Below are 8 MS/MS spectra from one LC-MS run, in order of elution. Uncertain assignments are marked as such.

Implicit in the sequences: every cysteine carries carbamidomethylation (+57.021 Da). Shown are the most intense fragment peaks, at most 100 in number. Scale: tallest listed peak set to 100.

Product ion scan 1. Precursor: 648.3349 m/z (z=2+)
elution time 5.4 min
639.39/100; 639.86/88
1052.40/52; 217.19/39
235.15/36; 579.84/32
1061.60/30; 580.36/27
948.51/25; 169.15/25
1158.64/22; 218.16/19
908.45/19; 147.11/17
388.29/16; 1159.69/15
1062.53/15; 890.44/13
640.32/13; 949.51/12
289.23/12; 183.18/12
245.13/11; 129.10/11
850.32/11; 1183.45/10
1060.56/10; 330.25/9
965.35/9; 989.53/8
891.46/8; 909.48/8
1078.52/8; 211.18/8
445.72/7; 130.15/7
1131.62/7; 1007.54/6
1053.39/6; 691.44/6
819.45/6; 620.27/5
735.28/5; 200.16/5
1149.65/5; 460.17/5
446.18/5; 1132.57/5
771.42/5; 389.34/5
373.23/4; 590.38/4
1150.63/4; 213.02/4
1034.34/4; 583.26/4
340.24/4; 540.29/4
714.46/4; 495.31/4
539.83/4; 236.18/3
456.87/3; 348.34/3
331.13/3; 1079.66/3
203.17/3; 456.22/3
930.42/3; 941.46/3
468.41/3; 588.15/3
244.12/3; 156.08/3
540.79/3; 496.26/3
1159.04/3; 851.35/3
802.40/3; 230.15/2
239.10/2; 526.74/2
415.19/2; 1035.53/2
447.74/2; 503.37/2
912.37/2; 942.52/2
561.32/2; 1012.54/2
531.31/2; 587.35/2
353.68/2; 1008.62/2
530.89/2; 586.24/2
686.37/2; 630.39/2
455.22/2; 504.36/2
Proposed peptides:
1. HPIEQTSDVAAK, firm, 99%
Identified fragments: 147.11 = y_1, 218.16 = y_2, 289.23 = y_3, 388.29 = y_4, 503.37 = y_5, 590.38 = y_6, 691.44 = y_7, 819.45 = y_8, 948.51 = y_9, 1061.60 = y_10, 1158.64 = y_11, 579.84 = y_11²⁺, 235.15 = b_2, 348.34 = b_3, 908.45 = b_8, 1007.54 = b_9, 1078.52 = b_10, 1149.65 = b_11, 129.10 = y_1-H2O, 200.16 = y_2-H2O, 802.40 = y_8-NH3, 930.42 = y_9-H2O, 217.19 = b_2-H2O, 330.25 = b_3-H2O, 587.35 = b_5-H2O, 890.44 = b_8-H2O, 989.53 = b_9-H2O, 1060.56 = b_10-H2O, 1131.62 = b_11-H2O, 639.39 = p-H2O²⁺, 389.34 = y_4+i, 909.48 = b_8+i, 949.51 = y_9+i, 1008.62 = b_9+i, 1062.53 = y_10+i, 1079.66 = b_10+i, 1150.63 = b_11+i

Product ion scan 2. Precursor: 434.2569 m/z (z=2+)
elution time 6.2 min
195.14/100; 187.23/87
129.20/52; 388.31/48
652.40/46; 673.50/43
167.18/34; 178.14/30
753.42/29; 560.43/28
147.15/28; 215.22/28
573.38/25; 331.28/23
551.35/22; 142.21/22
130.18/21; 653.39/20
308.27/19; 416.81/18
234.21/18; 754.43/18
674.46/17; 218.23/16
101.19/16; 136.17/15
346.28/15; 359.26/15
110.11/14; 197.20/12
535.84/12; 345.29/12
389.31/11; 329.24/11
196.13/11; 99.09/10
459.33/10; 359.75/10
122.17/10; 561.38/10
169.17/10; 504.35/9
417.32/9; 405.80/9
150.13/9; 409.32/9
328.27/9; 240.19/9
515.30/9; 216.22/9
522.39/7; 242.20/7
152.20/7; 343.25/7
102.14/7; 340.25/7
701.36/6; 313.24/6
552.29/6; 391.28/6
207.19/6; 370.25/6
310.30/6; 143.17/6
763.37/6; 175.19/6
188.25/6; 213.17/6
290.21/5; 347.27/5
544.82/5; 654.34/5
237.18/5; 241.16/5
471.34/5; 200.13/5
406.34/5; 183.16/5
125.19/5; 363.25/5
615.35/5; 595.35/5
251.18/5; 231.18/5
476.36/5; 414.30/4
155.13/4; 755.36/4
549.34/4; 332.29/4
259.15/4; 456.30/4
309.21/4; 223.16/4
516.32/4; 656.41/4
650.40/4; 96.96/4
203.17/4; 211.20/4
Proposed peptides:
1. GHLTLQAK, firm, 99%
Identified fragments: 147.15 = y_1, 218.23 = y_2, 346.28 = y_3, 459.33 = y_4, 560.43 = y_5, 673.50 = y_6, 405.80 = y_7²⁺, 195.14 = b_2, 308.27 = b_3, 409.32 = b_4, 522.39 = b_5, 650.40 = b_6, 129.20 = y_1-H2O, 328.27 = y_3-H2O, 329.24 = y_3-NH3, 656.41 = y_6-NH3, 290.21 = b_3-H2O, 391.28 = b_4-H2O, 504.35 = b_5-H2O, 167.18 = a_2, 110.11 = imm(H), 561.38 = y_5+i, 674.46 = y_6+i

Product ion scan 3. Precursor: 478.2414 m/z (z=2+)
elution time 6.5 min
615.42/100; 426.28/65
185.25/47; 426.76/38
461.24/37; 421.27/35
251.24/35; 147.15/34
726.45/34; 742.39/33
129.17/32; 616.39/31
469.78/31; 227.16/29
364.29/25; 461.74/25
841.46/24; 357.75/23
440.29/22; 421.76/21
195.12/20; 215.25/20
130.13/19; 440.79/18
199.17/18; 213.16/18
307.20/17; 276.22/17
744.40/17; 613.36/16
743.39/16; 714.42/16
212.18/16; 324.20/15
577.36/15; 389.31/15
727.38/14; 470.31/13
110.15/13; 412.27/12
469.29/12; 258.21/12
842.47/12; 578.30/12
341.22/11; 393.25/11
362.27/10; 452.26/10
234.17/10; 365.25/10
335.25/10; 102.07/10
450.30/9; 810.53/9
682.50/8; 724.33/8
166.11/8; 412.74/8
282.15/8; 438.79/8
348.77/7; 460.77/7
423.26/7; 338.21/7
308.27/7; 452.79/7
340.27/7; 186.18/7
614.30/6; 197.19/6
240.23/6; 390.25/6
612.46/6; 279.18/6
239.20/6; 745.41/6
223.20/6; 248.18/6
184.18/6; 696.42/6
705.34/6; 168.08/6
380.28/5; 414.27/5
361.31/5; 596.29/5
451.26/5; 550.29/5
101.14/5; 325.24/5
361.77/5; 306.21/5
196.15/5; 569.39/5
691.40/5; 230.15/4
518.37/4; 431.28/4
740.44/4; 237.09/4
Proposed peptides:
1. NPEPEIEK, firm, 99%
Identified fragments: 147.15 = y_1, 276.22 = y_2, 389.31 = y_3, 518.37 = y_4, 615.42 = y_5, 744.40 = y_6, 841.46 = y_7, 421.27 = y_7²⁺, 212.18 = b_2, 341.22 = b_3, 129.17 = y_1-H2O, 258.21 = y_2-H2O, 195.12 = b_2-NH3, 324.20 = b_3-NH3, 550.29 = b_5-NH3, 184.18 = a_2, 469.29 = p-H2O²⁺, 616.39 = y_5+i, 745.41 = y_6+i, 842.47 = y_7+i

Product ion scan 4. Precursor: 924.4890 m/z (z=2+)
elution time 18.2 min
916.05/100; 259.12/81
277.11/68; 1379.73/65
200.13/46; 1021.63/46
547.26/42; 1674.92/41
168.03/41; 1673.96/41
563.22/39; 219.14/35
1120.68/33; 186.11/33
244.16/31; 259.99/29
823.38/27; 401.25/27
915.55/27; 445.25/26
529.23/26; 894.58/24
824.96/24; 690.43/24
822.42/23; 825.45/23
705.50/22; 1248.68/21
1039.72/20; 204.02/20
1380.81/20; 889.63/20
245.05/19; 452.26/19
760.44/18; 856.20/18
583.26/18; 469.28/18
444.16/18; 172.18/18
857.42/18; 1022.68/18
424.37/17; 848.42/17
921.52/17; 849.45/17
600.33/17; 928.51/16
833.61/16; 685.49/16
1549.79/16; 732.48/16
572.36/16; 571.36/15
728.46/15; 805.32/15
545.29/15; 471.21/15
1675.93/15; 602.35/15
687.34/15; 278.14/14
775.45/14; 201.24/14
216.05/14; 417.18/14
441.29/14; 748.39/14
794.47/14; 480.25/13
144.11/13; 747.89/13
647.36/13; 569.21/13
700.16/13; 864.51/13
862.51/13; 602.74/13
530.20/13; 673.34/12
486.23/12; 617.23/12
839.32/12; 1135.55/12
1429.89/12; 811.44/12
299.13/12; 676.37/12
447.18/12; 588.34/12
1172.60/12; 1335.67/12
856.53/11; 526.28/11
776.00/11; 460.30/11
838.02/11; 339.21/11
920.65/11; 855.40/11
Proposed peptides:
1. QAVGIMQVTSKPYSNPK, firm, 98%
Identified fragments: 244.16 = y_2, 445.25 = y_4, 705.50 = y_6, 833.61 = y_7, 920.65 = y_8, 1021.63 = y_9, 1120.68 = y_10, 1248.68 = y_11, 1379.73 = y_12, 690.43 = y_12²⁺, 1549.79 = y_14, 775.45 = y_14²⁺, 824.96 = y_15²⁺, 200.13 = b_2, 299.13 = b_3, 469.28 = b_5, 600.33 = b_6, 728.46 = b_7, 928.51 = b_9, 687.34 = y_6-H2O, 339.21 = b_4-NH3, 452.26 = b_5-NH3, 583.26 = b_6-NH3, 172.18 = a_2, 441.29 = a_5, 572.36 = a_6, 915.55 = p-H2O²⁺, 1022.68 = y_9+i, 1380.81 = y_12+i

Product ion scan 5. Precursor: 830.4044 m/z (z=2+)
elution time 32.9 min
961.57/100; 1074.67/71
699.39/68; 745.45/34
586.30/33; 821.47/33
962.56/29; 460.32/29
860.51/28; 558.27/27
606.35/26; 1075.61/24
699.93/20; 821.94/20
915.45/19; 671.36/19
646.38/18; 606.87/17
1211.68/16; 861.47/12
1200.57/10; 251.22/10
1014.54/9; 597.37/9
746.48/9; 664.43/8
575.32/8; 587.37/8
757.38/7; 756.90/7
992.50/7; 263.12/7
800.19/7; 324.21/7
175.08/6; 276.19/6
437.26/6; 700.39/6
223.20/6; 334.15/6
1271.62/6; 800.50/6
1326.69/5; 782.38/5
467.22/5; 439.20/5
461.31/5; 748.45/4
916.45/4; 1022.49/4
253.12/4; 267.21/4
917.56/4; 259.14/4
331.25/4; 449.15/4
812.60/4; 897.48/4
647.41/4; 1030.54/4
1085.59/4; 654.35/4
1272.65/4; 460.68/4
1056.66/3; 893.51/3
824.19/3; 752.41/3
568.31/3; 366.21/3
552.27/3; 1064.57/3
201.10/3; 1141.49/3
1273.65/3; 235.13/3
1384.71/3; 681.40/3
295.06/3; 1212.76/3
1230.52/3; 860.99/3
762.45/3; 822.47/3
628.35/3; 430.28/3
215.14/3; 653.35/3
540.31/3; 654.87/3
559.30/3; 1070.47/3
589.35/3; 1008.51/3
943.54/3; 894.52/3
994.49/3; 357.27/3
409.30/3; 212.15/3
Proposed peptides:
1. FDADHLTDVADAITR, firm, 99%
Identified fragments: 175.08 = y_1, 276.19 = y_2, 460.32 = y_4, 575.32 = y_5, 646.38 = y_6, 745.45 = y_7, 860.51 = y_8, 961.57 = y_9, 1074.67 = y_10, 1211.68 = y_11, 606.35 = y_11²⁺, 1326.69 = y_12, 756.90 = y_14²⁺, 263.12 = b_2, 334.15 = b_3, 449.15 = b_4, 586.30 = b_5, 699.39 = b_6, 800.50 = b_7, 915.45 = b_8, 1014.54 = b_9, 1085.59 = b_10, 1200.57 = b_11, 1271.62 = b_12, 1384.71 = b_13, 943.54 = y_9-H2O, 1056.66 = y_10-H2O, 597.37 = y_11-H2O²⁺, 568.31 = b_5-H2O, 681.40 = b_6-H2O, 782.38 = b_7-H2O, 897.48 = b_8-H2O, 235.13 = a_2, 558.27 = a_5, 671.36 = a_6, 821.47 = p-H2O²⁺, 587.37 = b_5+i, 647.41 = y_6+i, 746.48 = y_7+i, 916.45 = b_8+i, 962.56 = y_9+i, 1075.61 = y_10+i, 1212.76 = y_11+i, 1272.65 = b_12+i

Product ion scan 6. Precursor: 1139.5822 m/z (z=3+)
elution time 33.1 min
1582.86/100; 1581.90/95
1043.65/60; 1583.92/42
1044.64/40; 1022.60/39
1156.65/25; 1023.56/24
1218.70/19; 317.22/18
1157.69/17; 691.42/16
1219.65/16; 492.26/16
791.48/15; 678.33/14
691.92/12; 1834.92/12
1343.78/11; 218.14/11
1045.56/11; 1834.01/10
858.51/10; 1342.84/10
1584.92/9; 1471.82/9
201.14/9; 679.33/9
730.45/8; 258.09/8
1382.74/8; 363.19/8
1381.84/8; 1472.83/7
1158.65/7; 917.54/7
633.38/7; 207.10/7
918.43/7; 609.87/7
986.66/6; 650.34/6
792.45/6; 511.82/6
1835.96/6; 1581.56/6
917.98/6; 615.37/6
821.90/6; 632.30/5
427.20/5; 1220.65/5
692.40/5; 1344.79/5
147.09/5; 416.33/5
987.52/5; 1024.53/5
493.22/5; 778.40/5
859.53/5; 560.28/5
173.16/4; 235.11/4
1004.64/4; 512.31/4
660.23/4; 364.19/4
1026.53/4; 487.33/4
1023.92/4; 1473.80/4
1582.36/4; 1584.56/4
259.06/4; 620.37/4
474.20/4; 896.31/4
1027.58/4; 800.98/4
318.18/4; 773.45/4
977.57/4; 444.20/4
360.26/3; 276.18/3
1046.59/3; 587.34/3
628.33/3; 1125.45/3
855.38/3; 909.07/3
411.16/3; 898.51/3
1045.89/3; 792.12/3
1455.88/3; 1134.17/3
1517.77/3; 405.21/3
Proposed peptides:
1. RGAPQLGSLGSGNHFLEIQKVAEVHDEEAAEK, good, 85%
Identified fragments: 147.09 = y_1, 276.18 = y_2, 791.48 = y_7, 1156.65 = y_10, 917.98 = b_18²⁺, 773.45 = y_7-H2O, 492.26 = b_5-H2O, 691.92 = b_20-H2O³⁺, 493.22 = b_5-H2O+i, 1157.69 = y_10+i

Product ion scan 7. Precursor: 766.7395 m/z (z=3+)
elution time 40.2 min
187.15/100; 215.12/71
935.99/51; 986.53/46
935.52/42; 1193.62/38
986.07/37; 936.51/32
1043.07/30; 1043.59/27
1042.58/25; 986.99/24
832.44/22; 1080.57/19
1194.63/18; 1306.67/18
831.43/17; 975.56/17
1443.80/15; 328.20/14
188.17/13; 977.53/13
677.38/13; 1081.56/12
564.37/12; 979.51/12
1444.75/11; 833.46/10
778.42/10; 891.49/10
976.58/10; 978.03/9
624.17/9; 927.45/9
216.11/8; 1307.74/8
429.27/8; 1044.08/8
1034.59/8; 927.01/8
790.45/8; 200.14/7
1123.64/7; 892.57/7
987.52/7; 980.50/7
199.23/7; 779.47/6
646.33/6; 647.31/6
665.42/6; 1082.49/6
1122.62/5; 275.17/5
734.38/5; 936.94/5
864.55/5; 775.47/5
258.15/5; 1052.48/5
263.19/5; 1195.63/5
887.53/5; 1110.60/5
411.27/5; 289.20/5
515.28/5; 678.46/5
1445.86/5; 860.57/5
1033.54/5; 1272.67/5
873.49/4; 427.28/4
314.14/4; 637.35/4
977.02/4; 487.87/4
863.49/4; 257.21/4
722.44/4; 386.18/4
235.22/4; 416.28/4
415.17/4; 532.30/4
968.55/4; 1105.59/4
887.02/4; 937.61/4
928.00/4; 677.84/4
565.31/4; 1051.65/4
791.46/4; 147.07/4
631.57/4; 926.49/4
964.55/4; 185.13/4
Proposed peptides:
1. TLITPSEIHILTFGNEQEQK, firm, 99%
Identified fragments: 147.07 = y_1, 275.17 = y_2, 532.30 = y_4, 775.47 = y_6, 832.44 = y_7, 979.51 = y_8, 1080.57 = y_9, 1193.62 = y_10, 1306.67 = y_11, 1443.80 = y_12, 722.44 = y_12²⁺, 887.02 = y_15²⁺, 935.52 = y_16²⁺, 624.17 = y_16³⁺, 986.07 = y_17²⁺, 1042.58 = y_18²⁺, 215.12 = b_2, 328.20 = b_3, 429.27 = b_4, 1105.59 = b_10, 257.21 = y_2-H2O, 258.15 = y_2-NH3, 515.28 = y_4-NH3, 411.27 = b_4-H2O, 975.56 = b_9-NH3, 187.15 = a_2, 964.55 = a_9, 833.46 = y_7+i, 976.58 = b_9-NH3+i, 980.50 = y_8+i, 1081.56 = y_9+i, 1194.63 = y_10+i, 1307.74 = y_11+i, 1444.75 = y_12+i

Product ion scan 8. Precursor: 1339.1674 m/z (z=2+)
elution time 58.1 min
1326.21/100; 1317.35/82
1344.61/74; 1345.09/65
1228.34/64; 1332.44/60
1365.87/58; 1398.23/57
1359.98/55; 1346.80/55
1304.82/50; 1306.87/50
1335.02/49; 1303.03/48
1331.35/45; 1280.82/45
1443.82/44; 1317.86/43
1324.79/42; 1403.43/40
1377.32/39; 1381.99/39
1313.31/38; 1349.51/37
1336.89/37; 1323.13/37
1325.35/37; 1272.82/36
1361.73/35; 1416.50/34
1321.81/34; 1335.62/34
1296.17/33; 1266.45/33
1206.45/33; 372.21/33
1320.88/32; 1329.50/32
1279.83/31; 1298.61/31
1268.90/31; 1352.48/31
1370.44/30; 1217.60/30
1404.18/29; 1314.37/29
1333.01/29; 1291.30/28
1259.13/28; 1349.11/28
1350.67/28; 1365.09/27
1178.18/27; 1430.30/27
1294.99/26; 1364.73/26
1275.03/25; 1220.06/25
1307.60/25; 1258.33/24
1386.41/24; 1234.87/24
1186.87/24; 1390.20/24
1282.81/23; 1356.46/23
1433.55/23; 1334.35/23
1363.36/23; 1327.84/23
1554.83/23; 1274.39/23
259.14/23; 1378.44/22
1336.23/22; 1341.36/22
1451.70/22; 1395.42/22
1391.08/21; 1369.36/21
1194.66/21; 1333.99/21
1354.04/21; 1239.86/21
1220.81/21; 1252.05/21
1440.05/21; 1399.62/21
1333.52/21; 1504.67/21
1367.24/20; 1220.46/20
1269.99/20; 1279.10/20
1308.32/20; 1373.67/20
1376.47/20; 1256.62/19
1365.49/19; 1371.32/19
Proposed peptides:
1. GWQIPLPVFACTLEYAPVCGVDGK, tentative, 60%
Identified fragments: 1194.66 = y_11, 1307.60 = y_12, 1217.60 = y_22²⁺, 372.21 = b_3

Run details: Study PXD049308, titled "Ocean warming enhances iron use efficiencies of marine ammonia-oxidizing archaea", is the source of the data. Origin (species): Nitrosopumilus maritimus SCM1. Sample details: strain: SCM1; material: whole cells; medium: trace metal clean medium with 1 mM ammonia. Digestion protease: trypsin. The mass spectrometer used for acquisition was Orbitrap Fusion. Fragment masses are of low resolution, good to about 0.5 m/z.